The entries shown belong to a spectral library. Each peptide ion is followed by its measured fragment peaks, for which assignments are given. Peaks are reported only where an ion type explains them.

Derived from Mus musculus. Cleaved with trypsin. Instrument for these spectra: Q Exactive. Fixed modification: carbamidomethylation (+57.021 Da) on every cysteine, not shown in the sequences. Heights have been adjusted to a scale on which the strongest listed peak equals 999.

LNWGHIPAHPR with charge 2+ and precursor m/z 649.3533
(577.3217, 999) <y5>
(110.0717, 513) <imm. H>
(159.0916, 340) <imm. W>
(690.4026, 327) <y6>
(175.1195, 246) <y1>
(272.1719, 201) <y2>
(228.1350, 188) <b2>
(884.4856, 114) <y8>
(381.1670, 95) <internal WGH>
(608.2969, 74) <b5>
(580.3018, 70) <a5>
(308.1721, 64) <internal GHI>
Confidence: confident, 99%